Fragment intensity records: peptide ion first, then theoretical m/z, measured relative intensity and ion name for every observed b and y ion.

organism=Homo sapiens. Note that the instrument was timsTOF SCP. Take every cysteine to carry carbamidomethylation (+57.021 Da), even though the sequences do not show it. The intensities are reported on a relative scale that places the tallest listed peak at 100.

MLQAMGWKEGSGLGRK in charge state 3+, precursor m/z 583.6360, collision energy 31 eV
360.235 <21> = y3
373.190 <100> = b3
444.228 <50> = b4
473.319 <23> = y4
530.341 <71> = y5
538.257 <60> = b9++
559.309 <97> = y10++
587.820 <45> = y11++
632.289 <23> = b6
653.340 <51> = y12++
674.394 <48> = y7
688.859 <69> = y13++
752.888 <78> = y14++
803.437 <60> = y8
809.430 <51> = y15++
1174.633 <49> = y11

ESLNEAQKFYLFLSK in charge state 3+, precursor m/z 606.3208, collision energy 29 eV
347.229 <68> = y3
494.297 <64> = y4
523.308 <37> = y8++
587.337 <100> = y9++
607.381 <20> = y5
622.856 <74> = y10++
644.289 <43> = b6
687.377 <70> = y11++
744.398 <73> = y12++
770.445 <89> = y6
800.940 <77> = y13++
844.456 <76> = y14++
917.513 <34> = y7
1244.704 <32> = y10

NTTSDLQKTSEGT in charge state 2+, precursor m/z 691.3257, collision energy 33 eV
216.098 <77> = b2
519.205 <100> = b5
622.304 <72> = y6
750.363 <69> = y7
863.447 <60> = y8
1166.554 <63> = y11

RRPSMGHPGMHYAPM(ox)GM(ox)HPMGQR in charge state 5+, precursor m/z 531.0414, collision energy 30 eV
294.650 <30> = y5++
303.178 <30> = y2
343.182 <52> = b6++
360.199 <19> = y3
363.179 <22> = y6++
411.711 <100> = b7++
460.238 <38> = b8++
488.748 <31> = b9++
491.239 <31> = y4
554.269 <34> = b10++
587.252 <37> = y10++
588.292 <34> = y5
622.770 <48> = y11++
622.798 <32> = b11++
628.335 <29> = b5
685.356 <33> = b6
725.351 <15> = y6
739.848 <69> = b13++
822.415 <32> = b7

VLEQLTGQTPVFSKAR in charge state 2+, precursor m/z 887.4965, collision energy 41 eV
342.202 <69> = b3
374.251 <86> = y3
461.283 <89> = y4
470.261 <100> = b4
583.345 <57> = b5
684.393 <72> = b6
741.414 <57> = b7
804.473 <54> = y7
869.473 <60> = b8
905.520 <65> = y8
1033.579 <57> = y9
1090.600 <52> = y10
1191.648 <35> = y11

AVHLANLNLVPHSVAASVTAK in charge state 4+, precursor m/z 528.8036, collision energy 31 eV
218.150 <31> = y2
308.172 <43> = b3
319.198 <16> = y3
324.190 <39> = y7++
360.214 <43> = b7++
417.235 <33> = b8++
418.266 <7> = y4
421.256 <100> = b4
485.769 <66> = y10++
492.293 <56> = b5
505.298 <41> = y5
534.296 <65> = y11++
576.335 <13> = y6
606.336 <43> = b6
640.367 <43> = b12++
647.372 <32> = y7
719.420 <15> = b7
746.441 <13> = y8
833.463 <45> = b8
833.473 <46> = y9
971.547 <24> = y19++

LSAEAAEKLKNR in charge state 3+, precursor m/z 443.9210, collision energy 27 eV
289.162 <33> = y2
329.722 <72> = y5++
417.257 <32> = y3
429.761 <64> = y7++
465.280 <98> = y8++
521.301 <37> = b10++
529.801 <48> = y9++
530.341 <100> = y4
565.320 <60> = y10++
578.322 <17> = b11++
608.836 <44> = y11++
658.436 <64> = y5
787.478 <28> = y6
800.415 <48> = b8
858.516 <37> = y7
929.553 <31> = y8

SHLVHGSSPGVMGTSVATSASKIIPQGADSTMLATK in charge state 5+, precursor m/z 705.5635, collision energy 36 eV
248.160 <42> = y2
287.658 <69> = b5++
338.182 <29> = b3
432.282 <64> = y4
437.251 <50> = b4
480.238 <76> = b10++
529.773 <100> = b11++
561.777 <29> = y11++
563.322 <15> = y5
574.310 <28> = b5
595.293 <70> = b12++
610.303 <75> = y12++
623.803 <77> = b13++
664.370 <31> = y6
674.327 <51> = b14++
717.843 <57> = b15++
718.363 <31> = b7
751.402 <25> = y7
802.896 <43> = b17++
805.395 <47> = b8
830.951 <37> = y16++
866.429 <46> = y8
909.985 <26> = y18++
932.455 <35> = b20++
937.466 <25> = y9
959.469 <14> = b10
960.509 <44> = y19++
975.971 <34> = b21++
994.487 <18> = y10
1058.538 <16> = b11

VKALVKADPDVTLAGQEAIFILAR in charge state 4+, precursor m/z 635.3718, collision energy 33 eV
246.156 <27> = y2
359.240 <100> = y3
412.292 <33> = b4
472.324 <63> = y4
511.360 <27> = b5
519.303 <38> = b10++
559.322 <19> = y10++
568.837 <39> = b11++
619.361 <85> = b12++
619.393 <87> = y5
639.455 <22> = b6
675.903 <27> = b13++
711.422 <43> = b14++
732.477 <42> = y6
739.932 <29> = b15++
803.514 <14> = y7
803.962 <26> = b16++
825.519 <23> = b8
904.002 <18> = b18++
932.556 <12> = y8
1037.599 <22> = b10
1188.674 <12> = y11

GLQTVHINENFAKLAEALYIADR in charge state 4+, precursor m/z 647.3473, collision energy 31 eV
290.146 <45> = y2
361.183 <100> = y3
375.219 <41> = b7++
400.219 <25> = b4
432.240 <47> = b8++
474.267 <70> = y4
496.762 <45> = b9++
636.346 <64> = b6
637.330 <64> = y5
726.883 <39> = b13++
750.414 <27> = y6
783.425 <61> = b14++
818.944 <68> = b15++
821.452 <26> = y7
862.454 <53> = y15++
918.984 <31> = b17++
950.494 <39> = y8
1021.531 <42> = y9

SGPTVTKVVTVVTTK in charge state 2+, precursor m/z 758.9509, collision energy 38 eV
248.160 <54> = y2
343.161 <51> = b4
349.208 <100> = y3
442.230 <68> = b5
448.277 <76> = y4
543.277 <53> = b6
547.345 <28> = y5
671.372 <24> = b7
747.461 <60> = y7
770.441 <57> = b8
846.529 <42> = y8
869.509 <50> = b9
970.557 <48> = b10
974.624 <18> = y9
1075.672 <19> = y10

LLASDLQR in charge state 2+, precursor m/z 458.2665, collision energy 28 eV
227.175 <46> = b2
416.262 <27> = y3
500.271 <35> = b5
531.289 <37> = y4
618.321 <45> = y5
689.358 <100> = y6
802.442 <58> = y7

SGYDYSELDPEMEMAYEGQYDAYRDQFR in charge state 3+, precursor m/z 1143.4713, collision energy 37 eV
308.124 <41> = b3
423.151 <74> = b4
450.246 <39> = y3
478.241 <84> = y7++
535.754 <100> = y8++
586.214 <45> = b5
617.286 <53> = y9++
673.246 <16> = b6
774.347 <47> = y12++
802.289 <47> = b7
855.879 <56> = y13++
891.398 <48> = y14++
915.373 <35> = b8
1030.400 <24> = b9
1200.007 <49> = y19++
1257.521 <17> = y20++

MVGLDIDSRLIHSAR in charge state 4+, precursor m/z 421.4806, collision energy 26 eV
235.627 <59> = y4++
288.138 <50> = b3
333.188 <100> = y3
470.247 <45> = y4
470.278 <61> = y8++
527.791 <100> = y9++
583.331 <23> = y5
584.333 <85> = y10++
641.847 <66> = y11++
696.415 <33> = y6
726.900 <21> = y13++